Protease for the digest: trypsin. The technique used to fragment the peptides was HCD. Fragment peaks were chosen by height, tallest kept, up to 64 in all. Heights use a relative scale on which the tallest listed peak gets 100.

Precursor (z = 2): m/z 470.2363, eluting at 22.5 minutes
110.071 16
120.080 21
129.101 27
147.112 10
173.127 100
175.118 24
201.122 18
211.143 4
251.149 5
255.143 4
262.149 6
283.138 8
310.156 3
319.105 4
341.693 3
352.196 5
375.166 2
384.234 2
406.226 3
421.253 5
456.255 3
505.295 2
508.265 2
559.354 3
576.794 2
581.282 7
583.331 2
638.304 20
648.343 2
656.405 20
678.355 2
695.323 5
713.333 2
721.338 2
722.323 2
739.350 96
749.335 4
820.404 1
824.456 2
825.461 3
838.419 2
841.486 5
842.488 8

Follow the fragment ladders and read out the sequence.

A precursor at m/z 470.2363 with charge 2+ means a neutral mass of 938.458 Da.

y ions: C-terminus first, starting mass water plus a proton (19.018):
y1 175.118: +156.100 = R
y3 421.253: +246.135 = possibly F + V (order not shown)
y4 581.282: +160.029 = C(+57.02)
y5 638.304: +57.022 = G
y6 739.350: +101.046 = T
y7 838.419: +99.069 = V
Step from the last y ion to MH+: 101.05 = T

Reading, N- to C-terminus: TVTGC(cam){246.135}R (unresolved stretches are given as masses).

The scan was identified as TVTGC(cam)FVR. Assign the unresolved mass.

Gap 246.135 -> FV (246.137)
The whole peptide comes to 938.464 Da, against 938.458 measured.

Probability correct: 99%
Annotated peaks: 173.13 a2 | 739.35 y6 | 175.12 y1 | 120.08 imm F | 638.30 y5 | 201.12 b2 | 581.28 y4 | 421.25 y3 | 319.11 int TGC(cam) | 838.42 y7 | 722.32 y6-NH3 | 721.34 y6-H2O | 820.40 y7-H2O